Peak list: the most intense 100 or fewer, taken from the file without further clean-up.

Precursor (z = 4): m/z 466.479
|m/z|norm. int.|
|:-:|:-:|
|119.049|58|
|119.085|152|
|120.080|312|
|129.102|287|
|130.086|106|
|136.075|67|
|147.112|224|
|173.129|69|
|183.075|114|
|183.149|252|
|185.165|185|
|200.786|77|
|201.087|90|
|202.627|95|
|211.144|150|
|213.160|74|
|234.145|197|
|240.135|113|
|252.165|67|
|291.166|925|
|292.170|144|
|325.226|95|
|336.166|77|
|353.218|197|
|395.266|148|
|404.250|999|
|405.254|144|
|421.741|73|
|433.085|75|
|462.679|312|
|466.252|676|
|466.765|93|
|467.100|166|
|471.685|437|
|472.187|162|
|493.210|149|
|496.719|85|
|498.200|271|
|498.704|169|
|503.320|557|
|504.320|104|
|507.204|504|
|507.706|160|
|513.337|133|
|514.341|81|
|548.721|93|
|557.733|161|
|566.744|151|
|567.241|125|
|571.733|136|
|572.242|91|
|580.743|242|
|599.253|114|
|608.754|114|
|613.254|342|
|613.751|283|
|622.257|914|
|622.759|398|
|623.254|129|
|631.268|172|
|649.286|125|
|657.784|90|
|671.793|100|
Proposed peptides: {"EAMKDDHDAFTVVIGSK": "secure, 99%"}
Mods: none
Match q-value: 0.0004
Precursor neutral mass: 1861.887 Da
Residues whose order the peaks leave open: E1-A2, M3-D8
Fragment annotation:
147.112: y(1)+
234.145: y(2)+
291.166: y(3)+
404.250: y(4)+
202.627: y(4)++
503.320: y(5)+
252.165: y(5)++
201.087: b(2)+
471.685: b(8)++
507.204: b(9)++
580.743: b(10)++
631.268: b(11)++
129.102: y(1)-H2O+
130.086: y(1)-NH3+
183.075: b(2)-H2O+
462.679: b(8)-H2O++
498.200: b(9)-H2O++
571.733: b(10)-H2O++
622.257: b(11)-H2O++
671.793: b(12)-H2O++
185.165: int. VI-CO
213.160: int. VI
120.080: F immonium
292.170: y(3)+ iso1
405.254: y(4)+ iso1
472.187: b(8)++ iso1
498.704: b(9)-H2O++ iso1
504.320: y(5)+ iso1
507.706: b(9)++ iso1
622.759: b(11)-H2O++ iso1

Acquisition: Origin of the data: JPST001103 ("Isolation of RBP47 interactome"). Species: Arabidopsis thaliana. Recorded for this sample: material: leaf; extract: anti-GFP immunoprecipitate, on-bead tryptic digest. The protease used was trypsin. Mass spectrometer used: LTQ Orbitrap.